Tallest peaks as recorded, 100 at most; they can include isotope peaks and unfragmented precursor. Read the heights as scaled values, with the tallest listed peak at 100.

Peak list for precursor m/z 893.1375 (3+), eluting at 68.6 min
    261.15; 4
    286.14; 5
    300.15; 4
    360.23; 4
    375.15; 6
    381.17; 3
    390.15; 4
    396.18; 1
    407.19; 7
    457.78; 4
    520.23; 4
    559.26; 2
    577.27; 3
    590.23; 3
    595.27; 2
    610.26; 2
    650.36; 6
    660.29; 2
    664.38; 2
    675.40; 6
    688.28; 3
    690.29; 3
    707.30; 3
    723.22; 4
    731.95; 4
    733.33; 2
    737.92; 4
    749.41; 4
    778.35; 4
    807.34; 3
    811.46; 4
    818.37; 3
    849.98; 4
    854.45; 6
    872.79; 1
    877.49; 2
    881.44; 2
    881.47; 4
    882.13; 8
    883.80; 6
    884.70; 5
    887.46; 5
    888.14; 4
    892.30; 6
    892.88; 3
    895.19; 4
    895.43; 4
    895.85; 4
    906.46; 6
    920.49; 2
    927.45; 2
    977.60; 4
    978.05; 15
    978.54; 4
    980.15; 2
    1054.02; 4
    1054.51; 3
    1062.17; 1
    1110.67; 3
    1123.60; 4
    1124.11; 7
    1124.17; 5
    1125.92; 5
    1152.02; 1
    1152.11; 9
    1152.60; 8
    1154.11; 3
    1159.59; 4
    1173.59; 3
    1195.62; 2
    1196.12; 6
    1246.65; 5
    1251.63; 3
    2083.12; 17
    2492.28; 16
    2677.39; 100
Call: VSTSGYEAFDTGLLQHGKDVIVVNK
ID confidence: 90%
Modifications: none
Chemical formula: C119H189N31O39
Calculated monoisotopic mass: 2676.3759 Da
Precursor mass error: +5.5 ppm
Share of listed intensity explained: 43%
Bonds covered: 8 of 24
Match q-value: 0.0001
Neutral mass: 2676.391 Da
Order not fixed by the main ion series: V1-T3, E7-G12, L14-G17, K18-V22, V23-K25
What each peak is:
- 360.23: y3+
- 457.78: y8++
- 675.40: y12++
- 731.95: y13++
- 2083.12: y19+
- 1123.60: y20++
- 1152.11: y21++
- 1195.62: y22++
- 595.27: b6+
- 1159.59: b22++
- 577.27: b6-H2O+
- 887.46: parent-NH3+++
- 2677.39: parent+
- 1124.11: y20++ isotope
- 1152.60: y21++ isotope
- 1196.12: y22++ isotope

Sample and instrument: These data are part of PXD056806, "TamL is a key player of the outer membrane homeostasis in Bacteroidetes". The biological material was derived from Flavobacterium johnsoniae. Sample conditions: medium: CYE medium. Protease for the digest: trypsin. The mass spectrometer was timsTOF Pro.